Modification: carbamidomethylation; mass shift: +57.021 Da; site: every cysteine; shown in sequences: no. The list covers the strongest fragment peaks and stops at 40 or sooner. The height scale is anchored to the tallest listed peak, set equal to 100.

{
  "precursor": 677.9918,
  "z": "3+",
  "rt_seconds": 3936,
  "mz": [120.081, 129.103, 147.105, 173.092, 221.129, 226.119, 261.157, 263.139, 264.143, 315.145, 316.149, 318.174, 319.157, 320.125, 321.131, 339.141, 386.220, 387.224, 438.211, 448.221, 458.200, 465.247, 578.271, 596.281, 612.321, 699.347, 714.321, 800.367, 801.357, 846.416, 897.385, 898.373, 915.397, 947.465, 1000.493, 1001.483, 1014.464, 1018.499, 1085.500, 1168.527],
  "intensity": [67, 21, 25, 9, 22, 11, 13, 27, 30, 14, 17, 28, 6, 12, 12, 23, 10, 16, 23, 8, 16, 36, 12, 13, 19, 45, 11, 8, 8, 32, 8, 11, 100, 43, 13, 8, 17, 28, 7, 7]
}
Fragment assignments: 261.16 y2 | 318.17 y3 | 465.25 y4 | 612.32 y5 | 699.35 y6 | 846.42 y7 | 947.47 y8 | 1018.50 y9 | 339.14 b3 | 438.21 b4 | 596.28 b6 | 800.37 b8 | 915.40 b9 | 458.20 b9 2+ | 1014.46 b10 | 1085.50 b11 | 129.10 y1-H2O | 448.22 y4-NH3 | 1000.49 y9-H2O | 1001.48 y9-NH3 | 321.13 b3-H2O | 578.27 b6-H2O | 897.39 b9-H2O | 898.37 b9-NH3 | 1168.53 b12-H2O | 173.09 int(AT) | 320.13 int(FGD) | 120.08 F immonium
Rank 1: NSHVGTFGDVATFSFFGNK, confident, 99%
Molecular formula: C93H130N24O28
Calculated mass: 2030.9486 Da
Error: +2.4 ppm
Explained intensity: 77%
Bonds covered: 13 of 18
Neutral mass: 2030.954 Da
Stretches of unproven order: N1-H3, G5-T6, F7-G8, N18-K19

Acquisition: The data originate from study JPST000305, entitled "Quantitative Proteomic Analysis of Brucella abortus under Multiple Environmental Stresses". The biological source of the sample is Brucella abortus. Recorded for this sample: strain: 104-M; material: cells. Proteins were digested with trypsin. Instrument used: Q Exactive.